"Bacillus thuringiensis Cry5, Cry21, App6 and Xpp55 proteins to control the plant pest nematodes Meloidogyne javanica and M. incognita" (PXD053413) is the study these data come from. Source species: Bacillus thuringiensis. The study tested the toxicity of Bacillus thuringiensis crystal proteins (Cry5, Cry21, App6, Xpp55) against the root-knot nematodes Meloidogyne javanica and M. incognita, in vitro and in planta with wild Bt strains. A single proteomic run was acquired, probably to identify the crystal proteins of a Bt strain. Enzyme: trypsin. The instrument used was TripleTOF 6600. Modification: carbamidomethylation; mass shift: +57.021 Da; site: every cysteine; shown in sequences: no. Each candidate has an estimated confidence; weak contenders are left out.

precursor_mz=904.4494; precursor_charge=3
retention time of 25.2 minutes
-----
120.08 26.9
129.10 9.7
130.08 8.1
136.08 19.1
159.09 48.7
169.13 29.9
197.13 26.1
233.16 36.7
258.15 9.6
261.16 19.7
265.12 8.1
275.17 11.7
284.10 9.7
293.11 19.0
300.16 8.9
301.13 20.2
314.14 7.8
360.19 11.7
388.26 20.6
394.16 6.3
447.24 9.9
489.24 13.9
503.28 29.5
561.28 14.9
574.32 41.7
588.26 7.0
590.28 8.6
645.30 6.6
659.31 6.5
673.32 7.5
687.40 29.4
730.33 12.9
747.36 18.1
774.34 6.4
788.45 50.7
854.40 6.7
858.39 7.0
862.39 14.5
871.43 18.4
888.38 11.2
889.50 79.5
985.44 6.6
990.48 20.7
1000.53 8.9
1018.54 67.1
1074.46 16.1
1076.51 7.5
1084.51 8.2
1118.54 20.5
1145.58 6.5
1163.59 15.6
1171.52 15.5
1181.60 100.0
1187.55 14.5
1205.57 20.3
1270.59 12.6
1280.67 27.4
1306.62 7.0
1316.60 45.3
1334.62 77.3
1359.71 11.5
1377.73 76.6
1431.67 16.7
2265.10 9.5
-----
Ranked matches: {"FLWNWDKQSEPVYETTLADLQK": "65%", "FIWNWDKQSEPVYETTLADLQK": "35%"}
The I/L forms fit the peaks equally well.
Annotation, taking the likeliest candidate:
120.08 imm. F
129.10 y1-H2O
136.08 imm. Y
159.09 imm. W
169.13 PV-CO internal
197.13 PV internal
233.16 a2
258.15 y2-NH3
261.16 b2
265.12 YE-CO internal
275.17 y2
293.11 YE internal
301.13 WN internal
314.14 SEP internal
360.19 PVY internal
388.26 y3
394.16 YET internal
447.24 b3
489.24 EPVY internal
503.28 y4
561.28 b4
574.32 y5
590.28 PVYET internal
687.40 y6
730.33 b5-NH3
747.36 b5
788.45 y7
862.39 b6
889.50 y8
990.48 b7
1000.53 y9-H2O
1018.54 y9
1118.54 b8
1163.59 y10-H2O
1181.60 y10
1187.55 b9-H2O
1205.57 b9
1280.67 y11
1306.62 a10
1316.60 b10-H2O
1334.62 b10
1359.71 y12-H2O
1377.73 y12
1431.67 b11
2265.10 y19